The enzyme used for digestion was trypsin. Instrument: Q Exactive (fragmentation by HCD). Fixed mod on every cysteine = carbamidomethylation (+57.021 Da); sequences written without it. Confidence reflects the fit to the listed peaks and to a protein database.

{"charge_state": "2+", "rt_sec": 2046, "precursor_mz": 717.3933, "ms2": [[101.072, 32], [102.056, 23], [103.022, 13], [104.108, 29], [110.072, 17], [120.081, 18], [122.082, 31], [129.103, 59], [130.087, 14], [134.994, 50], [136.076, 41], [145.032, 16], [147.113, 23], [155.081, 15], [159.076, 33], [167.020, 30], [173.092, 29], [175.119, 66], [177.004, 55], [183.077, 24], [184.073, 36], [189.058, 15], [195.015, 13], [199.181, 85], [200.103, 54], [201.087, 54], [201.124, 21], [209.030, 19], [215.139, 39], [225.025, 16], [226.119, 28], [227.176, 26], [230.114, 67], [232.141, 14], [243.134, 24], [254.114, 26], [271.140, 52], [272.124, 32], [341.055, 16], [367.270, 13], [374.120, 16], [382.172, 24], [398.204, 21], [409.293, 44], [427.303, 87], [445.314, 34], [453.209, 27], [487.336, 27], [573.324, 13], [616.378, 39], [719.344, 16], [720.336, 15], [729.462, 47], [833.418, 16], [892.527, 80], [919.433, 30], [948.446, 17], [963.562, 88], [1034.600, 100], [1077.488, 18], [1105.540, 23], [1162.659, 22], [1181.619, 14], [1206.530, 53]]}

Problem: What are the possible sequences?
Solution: EAAQAAYIELAKR (very high)

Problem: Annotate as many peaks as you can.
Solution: {"y1": 175.119, "y4": 487.336, "y5": 616.378, "y6": 729.462, "y7": 892.527, "y8": 963.562, "y9": 1034.600, "y10": 1162.659, "b2": 201.087, "b3": 272.124, "y10-NH3^2": 573.324, "b2-H2O": 183.077, "b3-H2O": 254.114, "b4-H2O": 382.172, "b5-H2O": 453.209, "a1": 102.056, "a2": 173.092, "internal AAQ": 271.140, "immonium Q": 101.072, "immonium Y": 136.076}

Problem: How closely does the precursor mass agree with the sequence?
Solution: Theoretical m/z 717.3910; mass error +3.2 ppm.

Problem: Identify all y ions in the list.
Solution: y1, y4, y5, y6, y7, y8, y9 and y10.